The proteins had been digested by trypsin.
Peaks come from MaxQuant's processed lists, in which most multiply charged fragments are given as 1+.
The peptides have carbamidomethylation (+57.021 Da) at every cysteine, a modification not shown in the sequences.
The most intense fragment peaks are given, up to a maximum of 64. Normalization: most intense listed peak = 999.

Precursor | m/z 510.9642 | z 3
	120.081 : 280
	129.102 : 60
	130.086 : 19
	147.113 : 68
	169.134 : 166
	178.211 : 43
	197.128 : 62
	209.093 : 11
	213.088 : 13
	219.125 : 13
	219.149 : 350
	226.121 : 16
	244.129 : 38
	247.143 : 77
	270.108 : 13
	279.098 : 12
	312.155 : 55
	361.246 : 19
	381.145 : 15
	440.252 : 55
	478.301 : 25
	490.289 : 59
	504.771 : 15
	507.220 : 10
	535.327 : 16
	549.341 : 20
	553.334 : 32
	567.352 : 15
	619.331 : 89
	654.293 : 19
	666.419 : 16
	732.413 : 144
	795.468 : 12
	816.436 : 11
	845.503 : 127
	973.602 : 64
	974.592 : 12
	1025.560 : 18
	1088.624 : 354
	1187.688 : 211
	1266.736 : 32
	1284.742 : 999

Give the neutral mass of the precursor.
1529.871 Da, where the mass equals 3 times (m/z − 1.00728).

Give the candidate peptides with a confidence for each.
VFPVDKLLEETIK
Estimated probability: 99%

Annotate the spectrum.
147.113 (y1), 361.246 (y3), 490.289 (y4), 619.331 (y5), 732.413 (y6), 845.503 (y7), 973.602 (y8), 1088.624 (y9), 1187.688 (y10), 1284.742 (y11), 247.143 (b2), 129.102 (y1-18), 130.086 (y1-17), 478.301 (y8-18(2+)), 1266.736 (y11-18), 219.149 (a2), 169.134 (int PV-28), 197.128 (int PV), 244.129 (int DK), 312.155 (int PVD), 440.252 (int PVDK), 553.334 (int PVDKL), 666.419 (int PVDKLL), 120.081 (Imm-F)